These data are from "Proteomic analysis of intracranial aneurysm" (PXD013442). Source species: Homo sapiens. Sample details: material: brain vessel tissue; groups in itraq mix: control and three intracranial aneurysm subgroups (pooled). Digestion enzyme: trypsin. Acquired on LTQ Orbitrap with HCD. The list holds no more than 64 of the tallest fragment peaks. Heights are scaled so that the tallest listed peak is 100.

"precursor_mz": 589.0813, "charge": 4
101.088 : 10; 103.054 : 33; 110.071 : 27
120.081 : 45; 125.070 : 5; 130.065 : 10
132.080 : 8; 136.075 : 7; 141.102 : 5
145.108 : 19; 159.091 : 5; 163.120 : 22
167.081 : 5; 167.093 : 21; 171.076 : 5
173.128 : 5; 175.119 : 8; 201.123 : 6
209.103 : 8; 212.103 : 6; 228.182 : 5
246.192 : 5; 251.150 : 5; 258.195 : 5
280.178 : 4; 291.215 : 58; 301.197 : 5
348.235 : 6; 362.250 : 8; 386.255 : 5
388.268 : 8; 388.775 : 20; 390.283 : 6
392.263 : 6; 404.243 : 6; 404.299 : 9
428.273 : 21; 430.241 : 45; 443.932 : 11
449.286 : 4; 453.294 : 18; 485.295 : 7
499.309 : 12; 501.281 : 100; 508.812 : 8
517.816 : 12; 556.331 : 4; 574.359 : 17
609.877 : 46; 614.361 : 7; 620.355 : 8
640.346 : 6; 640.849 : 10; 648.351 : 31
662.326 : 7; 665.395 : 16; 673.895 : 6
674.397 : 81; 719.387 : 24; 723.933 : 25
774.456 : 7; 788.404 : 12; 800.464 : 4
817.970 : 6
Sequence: [iTRAQ4plex]-LQDFASTVEALEEGK[iTRAQ4plex]K[iTRAQ4plex]R - 0.99
Modifications: an iTRAQ 4-plex tag on the N-terminus, an iTRAQ 4-plex tag on K15 and an iTRAQ 4-plex tag on K16 | Mass error: -2.3 ppm | Intensity explained: 54% | Order not shown by the fragments: G14-K16
Peak identities: 175.119 (y1+ +R), 388.775 (y4++ +GK[iTRAQ4plex]K[iTRAQ4plex]), 453.294 (y5++ +E), 517.816 (y6++ +E), 574.359 (y7++ +L), 609.877 (y8++ +A), 674.397 (y9++ +E), 723.933 (y10++ +V), 774.456 (y11++ +T), 817.970 (y12++ +S), 258.195 (b1+ +[iTRAQ4plex]-L), 386.255 (b2+ +Q), 501.281 (b3+ +D), 648.351 (b4+ +F), 719.387 (b5+ +A), 508.812 (y6-H2O++), 665.395 (y9-H2O++), 788.404 (b6-H2O+), 620.355 (a4+), 173.128 (int(TV-CO)), 201.123 (int(TV)), 120.081 (imm. F), 145.108 (tag ion)